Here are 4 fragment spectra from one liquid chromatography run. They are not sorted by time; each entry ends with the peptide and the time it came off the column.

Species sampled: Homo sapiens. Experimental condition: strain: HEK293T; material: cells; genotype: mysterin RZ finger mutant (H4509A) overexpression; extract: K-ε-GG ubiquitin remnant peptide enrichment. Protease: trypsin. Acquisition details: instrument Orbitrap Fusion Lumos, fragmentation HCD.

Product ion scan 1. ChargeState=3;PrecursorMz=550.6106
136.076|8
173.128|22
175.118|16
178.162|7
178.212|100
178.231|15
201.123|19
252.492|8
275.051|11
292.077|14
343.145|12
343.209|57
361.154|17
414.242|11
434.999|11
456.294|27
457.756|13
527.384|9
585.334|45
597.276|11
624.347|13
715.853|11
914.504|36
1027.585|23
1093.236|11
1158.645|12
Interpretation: MC[Carbamidomethyl]SLMLSK[GG]ELPAR - 99%
Ion assignments: 173.128: int SL-CO | 175.118: y_1 | 201.123: int SL | 292.077: b_2 | 343.145: int C[Carbamidomethyl]SL-H2O | 343.209: y_3 | 361.154: int C[Carbamidomethyl]SL | 414.242: y_6++ | 456.294: y_4 | 457.756: y_7++ | 585.334: y_5 | 914.504: y_7 | 1027.585: y_8 | 1158.645: y_9
Recorded at 63.8 min

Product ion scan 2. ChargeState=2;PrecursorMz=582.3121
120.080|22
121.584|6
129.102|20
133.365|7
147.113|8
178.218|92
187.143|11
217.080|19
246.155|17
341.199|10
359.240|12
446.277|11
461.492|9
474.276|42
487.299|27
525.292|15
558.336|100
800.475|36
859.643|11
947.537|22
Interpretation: TDFK[GG]AQLAR - 99%
Ion assignments: 120.080: imm F | 217.080: b_2 | 246.155: y_2 | 359.240: y_3 | 474.276: y_7++ | 487.299: y_4 | 558.336: y_5 | 800.475: y_6 | 947.537: y_7
Recorded at 46.0 min

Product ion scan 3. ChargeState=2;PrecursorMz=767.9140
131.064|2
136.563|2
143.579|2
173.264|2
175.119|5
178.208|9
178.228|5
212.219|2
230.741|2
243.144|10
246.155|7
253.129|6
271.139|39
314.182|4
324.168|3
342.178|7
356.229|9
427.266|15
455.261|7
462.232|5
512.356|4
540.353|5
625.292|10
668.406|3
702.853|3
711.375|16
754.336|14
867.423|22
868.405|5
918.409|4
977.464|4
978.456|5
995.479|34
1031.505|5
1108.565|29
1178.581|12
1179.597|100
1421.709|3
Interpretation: IK[GG]AIQLEYSEAR - 99%
Ion assignments: 175.119: y_1 | 246.155: y_2 | 314.182: int K[GG]A | 356.229: b_2 | 427.266: b_3 | 462.232: y_4 | 512.356: a_4 | 540.353: b_4 | 625.292: y_5 | 668.406: b_5 | 702.853: y_11-NH3++ | 711.375: y_11++ | 754.336: y_6 | 867.423: y_7 | 977.464: y_8-H2O | 978.456: y_8-NH3 | 995.479: y_8 | 1108.565: y_9 | 1179.597: y_10
Recorded at 55.3 min

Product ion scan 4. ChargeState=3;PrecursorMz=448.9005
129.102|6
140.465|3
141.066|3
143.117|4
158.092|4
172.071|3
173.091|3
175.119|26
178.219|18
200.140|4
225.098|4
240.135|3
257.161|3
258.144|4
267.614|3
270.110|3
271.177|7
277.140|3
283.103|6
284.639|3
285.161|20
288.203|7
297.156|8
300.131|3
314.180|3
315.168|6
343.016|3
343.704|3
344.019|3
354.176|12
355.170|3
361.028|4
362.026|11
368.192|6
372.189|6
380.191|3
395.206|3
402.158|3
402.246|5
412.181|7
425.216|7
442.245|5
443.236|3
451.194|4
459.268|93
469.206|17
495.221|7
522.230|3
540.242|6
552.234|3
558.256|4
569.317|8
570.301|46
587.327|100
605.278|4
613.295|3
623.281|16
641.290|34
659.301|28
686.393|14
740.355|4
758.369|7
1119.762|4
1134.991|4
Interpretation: EK[GG]DTAVQGNIR - 95%
Ion assignments: 158.092: y_1-NH3 | 172.071: int GN | 173.091: int TA | 175.119: y_1 | 271.177: y_2-NH3 | 288.203: y_2 | 300.131: int QGN | 343.704: y_6++ | 354.176: b_2-H2O | 372.189: b_2 | 402.246: y_3 | 442.245: y_4-NH3 | 459.268: y_4 | 469.206: b_3-H2O | 570.301: y_5-NH3 | 587.327: y_5 | 641.290: b_5-H2O | 659.301: b_5 | 686.393: y_6 | 740.355: b_6-H2O | 758.369: b_6
Recorded at 37.1 min